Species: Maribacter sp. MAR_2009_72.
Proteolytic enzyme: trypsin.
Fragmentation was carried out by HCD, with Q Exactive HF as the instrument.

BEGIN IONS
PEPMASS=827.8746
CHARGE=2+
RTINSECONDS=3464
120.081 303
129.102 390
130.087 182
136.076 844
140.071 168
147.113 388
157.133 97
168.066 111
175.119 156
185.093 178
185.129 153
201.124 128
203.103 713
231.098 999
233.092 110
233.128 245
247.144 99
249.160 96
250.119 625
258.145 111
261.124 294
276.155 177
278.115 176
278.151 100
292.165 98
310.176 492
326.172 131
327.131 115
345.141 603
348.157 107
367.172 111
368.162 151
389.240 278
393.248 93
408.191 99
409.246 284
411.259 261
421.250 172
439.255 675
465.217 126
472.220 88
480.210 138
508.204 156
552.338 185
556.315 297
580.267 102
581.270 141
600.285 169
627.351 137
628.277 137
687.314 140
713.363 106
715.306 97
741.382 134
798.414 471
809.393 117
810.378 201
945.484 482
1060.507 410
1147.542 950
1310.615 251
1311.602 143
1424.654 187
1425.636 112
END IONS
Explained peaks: 147.113 (y1 +K), 310.176 (y2 +Y), 409.246 (y3 +V), 556.315 (y4 +F), 627.351 (y5 +A), 798.414 (y7 +GN), 945.484 (y8 +F), 1060.507 (y9 +D), 1147.542 (y10 +S), 1310.615 (y11 +Y), 1424.654 (y12 +N), 231.098 (b2 +TE), 345.141 (b3 +N), 508.204 (b4 +Y), 129.102 (y1-H2O), 130.087 (y1-NH3), 292.165 (y2-H2O), 327.131 (b3-H2O), 203.103 (a2), 480.210 (a4), 247.144 (int. FV), 250.119 (int. NY-CO), 278.115 (int. NY), 120.081 (immonium F), 136.076 (immonium Y)
Proposed peptide: TENYSDFGNAFVYK
ID confidence: 99%
Mods: none
Chemical formula: C76H103N17O25
Mass error: +2.1 ppm
Intensity explained: 61%
Measured neutral mass: 1653.735 Da